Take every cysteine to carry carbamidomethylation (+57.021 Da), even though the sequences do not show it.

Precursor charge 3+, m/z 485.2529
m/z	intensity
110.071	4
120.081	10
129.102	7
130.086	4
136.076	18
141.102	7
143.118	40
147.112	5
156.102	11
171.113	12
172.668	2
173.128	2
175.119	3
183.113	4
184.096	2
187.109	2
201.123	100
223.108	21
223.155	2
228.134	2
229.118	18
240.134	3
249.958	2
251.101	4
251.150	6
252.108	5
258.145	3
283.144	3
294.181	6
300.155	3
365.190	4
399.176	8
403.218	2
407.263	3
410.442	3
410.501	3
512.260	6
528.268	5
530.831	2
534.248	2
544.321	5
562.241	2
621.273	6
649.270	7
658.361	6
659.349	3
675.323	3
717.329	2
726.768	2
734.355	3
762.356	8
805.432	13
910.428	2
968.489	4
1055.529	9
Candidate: DIAVSYFNHLFK (0.70); DIAVSYFNHIFK (0.25)
Fragment annotation, assuming the first: 147.112 y1, 294.181 y2, 407.263 y3, 544.321 y4, 658.361 y5, 805.432 y6, 403.218 y6^2+, 968.489 y7, 1055.529 y8, 528.268 y8^2+, 229.118 b2, 300.155 b3, 910.428 b8, 129.102 y1-18, 130.086 y1-17, 201.123 a2, 143.118 int. AV-28, 171.113 int. AV, 223.108 int. SY-28, 223.155 int. HL-28, 240.134 int. AVS-18, 251.101 int. SY, 251.150 int. HL, 252.108 int. NH, 258.145 int. AVS, 365.190 int. NHL, 399.176 int. FNH, 512.260 int. FNHL, 562.241 int. YFNH, 110.071 immonium H, 120.081 immonium F, 136.076 immonium Y

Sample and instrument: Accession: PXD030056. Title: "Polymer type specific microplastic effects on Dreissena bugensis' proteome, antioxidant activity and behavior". The sample material stems from Dreissena rostriformis bugensis. Quagga mussels (Dreissena bugensis) were exposed for nine days to microplastic particles of polyamide, polyethylene terephthalate, polystyrene or polylactic acid, or to ground mussel shell as a natural particle control. Behaviour, antioxidant enzyme activity and the digestive gland proteome were compared between exposure groups. Conditions of this sample: material: digestive gland. Proteins were digested with trypsin. Measurements were performed with Q Exactive HF-X as the instrument.